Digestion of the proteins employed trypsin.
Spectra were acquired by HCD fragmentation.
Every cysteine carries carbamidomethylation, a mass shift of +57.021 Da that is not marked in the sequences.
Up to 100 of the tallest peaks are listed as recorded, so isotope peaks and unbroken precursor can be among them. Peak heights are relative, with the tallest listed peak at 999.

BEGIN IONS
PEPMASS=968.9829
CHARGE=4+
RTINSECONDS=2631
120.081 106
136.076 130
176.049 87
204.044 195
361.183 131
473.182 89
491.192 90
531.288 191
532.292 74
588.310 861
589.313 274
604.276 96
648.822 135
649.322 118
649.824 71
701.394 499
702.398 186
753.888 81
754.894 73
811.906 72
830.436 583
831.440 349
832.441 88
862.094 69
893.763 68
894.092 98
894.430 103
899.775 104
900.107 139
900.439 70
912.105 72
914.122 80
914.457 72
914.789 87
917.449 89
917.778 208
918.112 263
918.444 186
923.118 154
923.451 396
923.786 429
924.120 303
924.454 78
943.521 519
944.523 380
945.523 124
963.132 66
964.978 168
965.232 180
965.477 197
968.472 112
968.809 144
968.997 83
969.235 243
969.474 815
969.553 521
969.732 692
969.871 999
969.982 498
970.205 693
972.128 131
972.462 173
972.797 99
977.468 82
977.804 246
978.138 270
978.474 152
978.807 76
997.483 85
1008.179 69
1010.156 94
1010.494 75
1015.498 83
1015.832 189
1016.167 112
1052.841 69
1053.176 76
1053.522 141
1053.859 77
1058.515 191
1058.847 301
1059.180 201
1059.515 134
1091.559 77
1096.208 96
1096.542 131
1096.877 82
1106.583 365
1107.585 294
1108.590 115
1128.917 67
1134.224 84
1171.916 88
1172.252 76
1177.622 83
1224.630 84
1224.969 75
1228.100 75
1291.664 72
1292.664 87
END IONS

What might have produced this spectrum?
[Carbamyl]-CSSILLHGKEQPLDEELKDAFQNAYLELGGLGER
Conf.: 99%
Lower-ranked matches: none

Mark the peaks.
120.081 = imm. F, 136.076 = imm. Y, 176.049 = a_1, 204.044 = b_1, 361.183 = y_3, 473.182 = b_4-H2O, 491.192 = b_4, 531.288 = y_5, 532.292 = y_5 iso1, 588.310 = y_6, 589.313 = y_6 iso1, 604.276 = b_5, 648.822 = b_11^2, 649.322 = b_11^2 iso1, 649.824 = b_11^2 iso2, 701.394 = y_7, 702.398 = y_7 iso1, 753.888 = b_13^2, 830.436 = y_8, 831.440 = y_8 iso1, 832.441 = y_8 iso2, 923.118 = b_24^3, 923.451 = b_24^3 iso1, 923.786 = b_24^3 iso2, 924.120 = b_24^3 iso3, 943.521 = y_9, 944.523 = y_9 iso1, 945.523 = y_9 iso2, 977.468 = b_25^3, 977.804 = b_25^3 iso1, 978.138 = b_25^3 iso2, 978.474 = b_25^3 iso3, 1106.583 = y_10, 1107.585 = y_10 iso1, 1108.590 = y_10 iso2, 1177.622 = y_11, 1291.664 = y_12, 1292.664 = y_12 iso1